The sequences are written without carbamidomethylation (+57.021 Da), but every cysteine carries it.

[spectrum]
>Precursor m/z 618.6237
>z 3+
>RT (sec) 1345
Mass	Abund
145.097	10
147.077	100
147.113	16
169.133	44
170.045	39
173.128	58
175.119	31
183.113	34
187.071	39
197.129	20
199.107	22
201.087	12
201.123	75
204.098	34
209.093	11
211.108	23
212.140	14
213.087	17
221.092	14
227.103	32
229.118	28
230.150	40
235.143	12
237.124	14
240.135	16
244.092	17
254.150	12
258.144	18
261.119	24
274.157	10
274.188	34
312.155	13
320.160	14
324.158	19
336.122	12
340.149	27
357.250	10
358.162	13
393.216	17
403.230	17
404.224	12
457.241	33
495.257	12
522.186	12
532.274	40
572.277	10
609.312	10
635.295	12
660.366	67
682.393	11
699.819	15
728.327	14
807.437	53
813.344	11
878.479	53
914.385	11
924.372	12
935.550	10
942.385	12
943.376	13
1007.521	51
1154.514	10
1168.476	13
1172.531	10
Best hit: TKYGYDADKEPEPVGGQ
Estimated probability: 0.99
Mods: none
Mass error: +0.7 ppm
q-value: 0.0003
From protein: Acyl-CoA-binding protein (MMYC01_206260, A0A175VYI1)
Position in protein: 88-104
Species: Madurella mycetomatis
Peak annotations: 147.077 (y(1)); 204.098 (y(2)); 261.119 (y(3)); 457.241 (y(5)); 230.150 (b(2)); 393.216 (b(3)); 728.327 (b(6)); 914.385 (b(8)); 187.071 (y(2)-NH3); 244.092 (y(3)-NH3); 212.140 (b(2)-H2O); 254.150 (PVG internal); 324.158 (PEP internal); 336.122 (GYD internal)

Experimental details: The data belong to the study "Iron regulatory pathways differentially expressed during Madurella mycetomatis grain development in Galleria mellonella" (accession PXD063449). Species: Madurella mycetomatis. Mycelia grown 7 days in iron-deplete medium, ground in liquid nitrogen, SDS lysis, FASP tryptic digest; 250 ng peptides on Dionex RSLCnano with Q Exactive, 2 h 13 min gradient, Top15 DDA; Proteome Discoverer search. Enzyme used for proteolysis: trypsin. For these measurements the instrument was Q Exactive and fragmentation was done by HCD.